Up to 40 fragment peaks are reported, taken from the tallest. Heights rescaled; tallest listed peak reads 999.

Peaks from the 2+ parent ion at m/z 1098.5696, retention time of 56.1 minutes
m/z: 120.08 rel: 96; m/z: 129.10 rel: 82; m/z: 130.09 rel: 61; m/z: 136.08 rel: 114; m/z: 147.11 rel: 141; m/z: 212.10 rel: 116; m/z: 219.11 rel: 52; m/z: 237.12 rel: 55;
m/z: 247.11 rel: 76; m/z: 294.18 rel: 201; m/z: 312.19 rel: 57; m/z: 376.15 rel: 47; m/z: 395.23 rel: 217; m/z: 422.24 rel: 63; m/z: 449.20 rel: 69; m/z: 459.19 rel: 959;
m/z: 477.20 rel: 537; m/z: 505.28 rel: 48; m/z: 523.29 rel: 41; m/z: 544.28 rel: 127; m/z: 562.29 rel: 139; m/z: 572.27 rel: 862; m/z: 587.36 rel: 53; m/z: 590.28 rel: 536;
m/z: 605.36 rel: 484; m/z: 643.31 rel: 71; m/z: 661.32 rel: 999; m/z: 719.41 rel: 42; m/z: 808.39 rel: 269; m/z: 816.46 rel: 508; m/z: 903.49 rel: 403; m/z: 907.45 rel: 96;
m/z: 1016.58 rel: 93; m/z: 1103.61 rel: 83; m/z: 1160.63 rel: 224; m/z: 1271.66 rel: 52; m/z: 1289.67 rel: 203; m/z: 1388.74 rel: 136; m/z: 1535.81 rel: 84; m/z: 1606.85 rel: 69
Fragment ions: y1 +K at 147.11 | y2 +F at 294.18 | y3 +T at 395.23 | y5 +PI at 605.36 | y6 +N at 719.41 | y7 +P at 816.46 | y8 +S at 903.49 | y9 +L at 1016.58 | y10 +S at 1103.61 | y11 +G at 1160.63 | y12 +E at 1289.67 | y13 +V at 1388.74 | y14 +F at 1535.81 | y15 +A at 1606.85 | b4 at 477.20 | b5 +I at 590.28 | b6 +A at 661.32 | b7 +F at 808.39 | b8 +V at 907.45 | y1-H2O at 129.10 | y1-NH3 at 130.09 | y5-H2O at 587.36 | y12-H2O at 1271.66 | b4-H2O at 459.19 | b5-H2O at 572.27 | b6-H2O at 643.31 | a4 at 449.20 | a5 at 562.29 | internal-PN at 212.10 | internal-AF at 219.11 | internal-PIT at 312.19 | internal-PNPI at 422.24 | internal-PNPIT at 523.29 | Imm-F at 120.08 | Imm-Y at 136.08
Best candidate: [Gln->pyro-Glu]-QTYTIAFVEGSLSPNPITFK
Confidence: 50%
Alternative assignments: [Gln->pyro-Glu]-QTYTIAFVEGSLSPNPLTFK (50%)
Neutral mass: 2195.125 Da

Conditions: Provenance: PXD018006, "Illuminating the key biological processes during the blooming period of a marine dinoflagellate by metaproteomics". Taxon: Prorocentrum donghaiense. Experimental condition: material: cells (field phytoplankton); setting: coastal sea, dinoflagellate bloom area; extract: tryptic peptides, high-pH reversed-phase fraction. The enzyme used for digestion was trypsin. These are HCD spectra acquired on Q Exactive HF.